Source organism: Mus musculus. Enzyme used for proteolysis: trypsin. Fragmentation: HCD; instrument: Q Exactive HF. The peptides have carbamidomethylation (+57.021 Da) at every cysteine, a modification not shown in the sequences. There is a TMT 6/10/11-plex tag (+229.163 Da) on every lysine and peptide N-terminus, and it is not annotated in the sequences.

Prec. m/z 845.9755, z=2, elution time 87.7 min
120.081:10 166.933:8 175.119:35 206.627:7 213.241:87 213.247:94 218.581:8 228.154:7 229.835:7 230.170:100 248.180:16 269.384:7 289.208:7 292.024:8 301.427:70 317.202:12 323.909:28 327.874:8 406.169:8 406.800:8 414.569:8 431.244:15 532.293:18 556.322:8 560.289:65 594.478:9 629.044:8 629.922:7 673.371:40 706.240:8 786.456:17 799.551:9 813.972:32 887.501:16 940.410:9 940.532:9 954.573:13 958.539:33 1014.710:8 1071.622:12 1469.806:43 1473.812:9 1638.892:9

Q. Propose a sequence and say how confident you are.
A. SNEILTAIIQGM[Oxidation]R [0.99]

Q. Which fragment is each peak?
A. 175.119 y1 +R | 317.202 b1 +S | 431.244 b2 +N | 560.289 b3 +E | 673.371 b4 +I | 786.456 b5 +L | 887.501 b6 +T | 958.539 b7 +A | 1071.622 b8 +I | 556.322 y5-64 | 954.573 y9-64 | 940.532 b7-18 | 289.208 a1 | 532.293 a3 | 813.972 parent-64^2 | 230.170 tag ion

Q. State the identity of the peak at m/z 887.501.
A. The signal at m/z 887.501 corresponds to b6, namely the first 6 residues (SNEILT), charge 1+.

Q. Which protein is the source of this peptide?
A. Importin subunit beta-1 (Kpnb1, P70168), residues 170 to 182.

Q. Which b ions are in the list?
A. b1, b2, b3, b4, b5, b6, b7 and b8.

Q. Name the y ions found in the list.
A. y1.